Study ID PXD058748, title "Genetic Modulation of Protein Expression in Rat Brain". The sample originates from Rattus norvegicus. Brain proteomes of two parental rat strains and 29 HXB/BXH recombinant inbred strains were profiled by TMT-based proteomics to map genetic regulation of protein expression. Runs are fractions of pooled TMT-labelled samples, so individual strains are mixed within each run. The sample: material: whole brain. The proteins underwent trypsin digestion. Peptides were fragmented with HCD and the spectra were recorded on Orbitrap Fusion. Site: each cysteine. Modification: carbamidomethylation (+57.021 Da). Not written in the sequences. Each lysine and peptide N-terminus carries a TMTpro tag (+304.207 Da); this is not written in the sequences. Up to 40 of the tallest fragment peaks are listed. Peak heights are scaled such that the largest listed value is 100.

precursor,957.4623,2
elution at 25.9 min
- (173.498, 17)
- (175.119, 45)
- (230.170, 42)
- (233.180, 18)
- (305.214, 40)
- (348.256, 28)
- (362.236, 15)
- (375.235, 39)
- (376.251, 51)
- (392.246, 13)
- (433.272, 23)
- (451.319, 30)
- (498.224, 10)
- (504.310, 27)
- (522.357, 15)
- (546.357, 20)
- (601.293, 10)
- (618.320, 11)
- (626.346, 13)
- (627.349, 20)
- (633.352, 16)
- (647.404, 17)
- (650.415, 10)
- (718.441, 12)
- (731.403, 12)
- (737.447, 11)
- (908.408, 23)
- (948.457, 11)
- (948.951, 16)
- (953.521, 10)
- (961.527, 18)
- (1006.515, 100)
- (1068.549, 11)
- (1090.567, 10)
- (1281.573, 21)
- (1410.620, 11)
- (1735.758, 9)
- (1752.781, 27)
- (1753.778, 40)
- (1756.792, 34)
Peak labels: 175.12 is y1 +R, 375.24 is y3 +SI, 618.32 is y5 +NE, 731.40 is y6 +L, 1006.52 is y9 +SST, 1281.57 is y11 +CD, 1410.62 is y12 +E, 376.25 is b1 +A, 504.31 is b2 +Q, 633.35 is b3 +E, 908.41 is b5 +CD, 601.29 is y5-NH3, 348.26 is a1, 948.46 is parent-H2O++, 948.95 is parent-NH3++, 305.21 is cleaved tag
Best candidate: AQECDSSTLNESIR
Reliability: very strong, 99%
Mods: only the fixed ones | Elemental formula: C70[13C]7H129N21[15N]2O31S | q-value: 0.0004 | Neutral mass: 1912.910 Da | Order taken from the database: C4-D5, S6-T8, N10-E11, S12-I13
Likely interfering peptide: GALTAQDESSQAK (2+), giving 433.27 is b2, 451.32 is y1, 522.36 is y2, 546.36 is b3, 647.40 is b4, 650.42 is y3, 718.44 is b5, 737.45 is y4, 953.52 is y6, 961.53 is b7, 1068.55 is y7, 1090.57 is b8